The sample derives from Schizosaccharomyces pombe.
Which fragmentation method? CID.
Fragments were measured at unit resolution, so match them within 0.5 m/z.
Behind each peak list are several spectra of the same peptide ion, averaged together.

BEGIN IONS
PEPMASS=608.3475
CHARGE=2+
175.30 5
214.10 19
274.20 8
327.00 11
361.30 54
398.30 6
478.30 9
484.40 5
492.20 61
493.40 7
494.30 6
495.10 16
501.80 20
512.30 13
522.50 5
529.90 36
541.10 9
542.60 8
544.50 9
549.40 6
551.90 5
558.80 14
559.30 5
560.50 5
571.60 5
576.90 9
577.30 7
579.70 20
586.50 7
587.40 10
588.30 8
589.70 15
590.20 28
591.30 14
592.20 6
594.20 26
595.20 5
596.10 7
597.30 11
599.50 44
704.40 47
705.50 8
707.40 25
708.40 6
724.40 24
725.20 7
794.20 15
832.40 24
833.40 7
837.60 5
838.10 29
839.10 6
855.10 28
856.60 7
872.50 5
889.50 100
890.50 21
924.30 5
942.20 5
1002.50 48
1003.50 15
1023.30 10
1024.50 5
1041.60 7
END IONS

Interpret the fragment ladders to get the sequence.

Converting the precursor at m/z 608.3475 (2+) to neutral mass gives 1214.680 Da.

y ions in order from the C-terminus, measured from water plus a proton (19.018):
y2 274.20: +255.18 = possibly R + V
y3 361.30: +87.10 = S
y4 492.20: +130.90 = M
y6 704.40: +212.20 = possibly D + P, or L/I + V
y7 832.40: +128.00 = K/Q
y8 889.50: +57.10 = G
y9 1002.50: +113.00 = L/I
From the final y ion to the whole peptide (MH+): 213.19 = possibly G + R, or N + V

b series, N-terminal residue first, counted from a proton (1.007):
b2 214.10: +213.09 = possibly G + R, or N + V
b(n) 512.30: +298.20 = a gap of unknown composition
b(n) 724.40: +212.10 = possibly D + P, or L/I + V
b(n) 1041.60: +317.20 = possibly M + W
The gap from the last b ion to the whole peptide (MH+, less water) is 156.08, which corresponds to R

Joining the ladders at b 1041.60 and y 274.20: 99.10 = V

Putting the steps together: (213.09 Da)LG(K/Q)(212.10 Da)MSVR. This is not a full sequence. Leu and Ile weigh the same, so both are written L.

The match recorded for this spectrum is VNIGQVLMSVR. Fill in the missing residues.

VN accounts for the 213.09 gap (calc. 213.111).
VL accounts for the 212.10 gap (calc. 212.152).
Whole peptide: calculated 1214.681 Da, measured 1214.680.

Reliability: 99%
Peak annotations:
214.10,b2
274.20,y2
361.30,y3
492.20,y4
493.40,y4 M+1
501.80,y9++
512.30,b5
558.80,y10++
587.40,y5-H2O
599.50,precursor-H2O++
704.40,y6
705.50,y6 M+1
707.40,b7-NH3
708.40,b7-NH3 M+1
724.40,b7
832.40,y7
833.40,y7 M+1
872.50,y8-NH3
889.50,y8
890.50,y8 M+1
1002.50,y9
1003.50,y9 M+1
1041.60,b10